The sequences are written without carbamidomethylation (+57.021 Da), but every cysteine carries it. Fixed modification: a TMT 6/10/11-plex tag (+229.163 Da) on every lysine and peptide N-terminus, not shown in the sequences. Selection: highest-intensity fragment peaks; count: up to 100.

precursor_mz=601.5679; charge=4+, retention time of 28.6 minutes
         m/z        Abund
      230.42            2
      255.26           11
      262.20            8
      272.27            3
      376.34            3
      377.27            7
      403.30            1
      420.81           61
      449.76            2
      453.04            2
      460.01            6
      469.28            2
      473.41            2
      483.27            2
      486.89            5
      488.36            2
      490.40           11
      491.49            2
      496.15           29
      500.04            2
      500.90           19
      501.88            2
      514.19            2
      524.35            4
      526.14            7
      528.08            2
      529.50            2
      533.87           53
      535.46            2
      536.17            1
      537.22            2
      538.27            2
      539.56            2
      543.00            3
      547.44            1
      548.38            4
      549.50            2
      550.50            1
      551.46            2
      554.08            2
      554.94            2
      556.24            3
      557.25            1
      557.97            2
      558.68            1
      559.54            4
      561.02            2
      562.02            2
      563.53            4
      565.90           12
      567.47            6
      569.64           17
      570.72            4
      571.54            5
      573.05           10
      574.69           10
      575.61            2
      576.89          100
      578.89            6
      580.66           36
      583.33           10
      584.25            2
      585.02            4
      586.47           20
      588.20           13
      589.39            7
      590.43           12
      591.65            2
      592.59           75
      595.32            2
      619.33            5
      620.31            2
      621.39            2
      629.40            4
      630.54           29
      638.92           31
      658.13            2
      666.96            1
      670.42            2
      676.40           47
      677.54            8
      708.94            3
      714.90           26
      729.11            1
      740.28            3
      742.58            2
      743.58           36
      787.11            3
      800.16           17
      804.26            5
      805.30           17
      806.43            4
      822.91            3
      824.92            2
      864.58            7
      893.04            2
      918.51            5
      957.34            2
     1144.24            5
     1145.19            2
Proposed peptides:
- RKGEGGTDPELEGELDSR | almost certain
Chemical formula: C94[13C]8H169N27[15N]2O37
Calculated mass: 2402.2443 Da
Matched intensity: 49%
Bonds covered: 8 of 17
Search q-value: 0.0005
Observed mass: 2402.242 Da
Peaks accounted for: 262.20 is y2 +SR, 377.27 is y3 +D, 490.40 is y4 +L, 619.33 is y5 +E, 676.40 is y6 +G, 805.30 is y7 +E, 918.51 is y8 +L, 524.35 is y9(2+) +E, 496.15 is b10(3+), 800.16 is b11(2+) +L, 533.87 is b11(3+), 864.58 is b12(2+) +E, 576.89 is b12(3+), 893.04 is b13(2+) +G, 638.92 is b14(3+) +E, 714.90 is b16(3+) +LD, 573.05 is y10(2+) or b7(2+), 630.54 is y11(2+) or b8(2+), 743.58 is b2 or b10(2+), 491.49 is y4+i, 620.31 is y5+i, 677.54 is y6+i, 806.43 is y7+i

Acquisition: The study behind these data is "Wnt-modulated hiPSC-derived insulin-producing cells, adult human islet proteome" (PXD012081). organism=Homo sapiens. Recorded for this sample: run type: fraction series; material: hiPSC-derived pancreatic endocrine cells and adult pancreatic islets (mixed in TMT pool); extract: basic pH reversed-phase peptide fraction. Enzyme: trypsin. Mass spectrometer: Orbitrap Fusion. Fragmentation method: CID. Low-resolution MS/MS; allow 0.5 m/z on fragment masses.